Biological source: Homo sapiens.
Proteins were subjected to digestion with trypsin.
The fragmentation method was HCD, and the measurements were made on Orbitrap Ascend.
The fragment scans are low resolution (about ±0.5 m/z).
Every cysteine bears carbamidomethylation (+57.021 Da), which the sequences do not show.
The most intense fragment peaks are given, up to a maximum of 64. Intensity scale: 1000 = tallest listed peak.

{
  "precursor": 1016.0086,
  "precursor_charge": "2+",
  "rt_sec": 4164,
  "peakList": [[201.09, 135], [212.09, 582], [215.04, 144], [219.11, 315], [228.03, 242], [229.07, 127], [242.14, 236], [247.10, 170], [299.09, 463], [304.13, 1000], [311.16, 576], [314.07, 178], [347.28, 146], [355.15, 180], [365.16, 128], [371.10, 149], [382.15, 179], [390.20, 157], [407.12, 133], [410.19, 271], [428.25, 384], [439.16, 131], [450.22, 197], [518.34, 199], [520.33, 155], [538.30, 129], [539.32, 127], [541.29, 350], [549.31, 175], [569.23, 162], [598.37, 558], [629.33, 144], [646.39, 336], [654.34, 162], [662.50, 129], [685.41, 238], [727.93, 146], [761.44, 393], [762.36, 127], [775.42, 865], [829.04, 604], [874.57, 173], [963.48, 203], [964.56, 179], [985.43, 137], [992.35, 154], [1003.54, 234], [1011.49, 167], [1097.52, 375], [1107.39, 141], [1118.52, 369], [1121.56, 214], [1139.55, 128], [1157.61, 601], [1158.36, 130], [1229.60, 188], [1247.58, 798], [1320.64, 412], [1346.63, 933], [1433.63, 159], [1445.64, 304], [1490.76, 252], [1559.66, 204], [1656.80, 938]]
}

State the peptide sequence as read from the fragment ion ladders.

The neutral mass calculated from the precursor m/z 1016.0086 and charge 2+ is 2030.003 Da.

y ions read from the C-terminal end; the starting point is water plus a proton (19.018):
y ion 242.14: +223.12 = a gap that this step does not resolve
y ion 355.15: +113.01 = L/I
y ion 518.34: +163.19 = Y
y ion 646.39: +128.05 = K/Q
y ion 761.44: +115.05 = D
y ion 874.57: +113.13 = L/I
y ion 1003.54: +128.97 = E
y ion 1118.52: +114.98 = D
y ion 1247.58: +129.06 = E
y ion 1346.63: +99.05 = V
y ion 1445.64: +99.01 = V
y ion 1559.66: +114.02 = N
y ion 1656.80: +97.14 = P
Last y ion to whole peptide (MH+): 374.21 = a gap that this step does not resolve

b fragments, read from the N-terminus, starting with one proton (1.007):
b2 247.10: +246.09 = maybe D + M, or F + V, or M(+15.99) + V; order not shown
b3 304.13: +57.03 = G
b ion 685.41: +381.28 = a gap that this step does not resolve
b ion 1157.61: +472.20 = a gap that this step does not resolve

Between the cleavages of b 304.13 and y 1656.80, by the precursor mass: 71.09 = A

So far the sequence reads (246.09 Da)GAPNVVEDELD(K/Q)YL(223.12 Da), with masses in place of the unread parts. Leu and Ile weigh the same, so both are written L.

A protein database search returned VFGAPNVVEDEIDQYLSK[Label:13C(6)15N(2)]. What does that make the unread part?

VF weighs 246.137, for the gap of 246.09.
SK[Label:13C(6)15N(2)] weighs 223.141, for the gap of 223.12.
Its calculated mass is 2030.009 Da, and the precursor gives 2030.003.

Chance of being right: 99%
Labelled peaks: 242.14 [y2+ +SK[Label:13C(6)15N(2)]], 355.15 [y3+ +L], 518.34 [y4+ +Y], 646.39 [y5+ +Q], 761.44 [y6+ +D], 874.57 [y7+ +I], 1003.54 [y8+ +E], 1118.52 [y9+ +D], 1247.58 [y10+ +E], 1346.63 [y11+ +V], 1445.64 [y12+ +V], 1559.66 [y13+ +N], 1656.80 [y14+ +P], 829.04 [y14++], 247.10 [b2+ +VF], 304.13 [b3+ +G], 685.41 [b7+], 1157.61 [b11+], 629.33 [y5-NH3+], 985.43 [y8-H2O+], 1229.60 [y10-H2O+], 569.23 [b6-NH3+], 1011.49 [b10-NH3+], 1139.55 [b11-H2O+], 219.11 [a2+], 347.28 [a4+], 762.36 [y6+ 13C]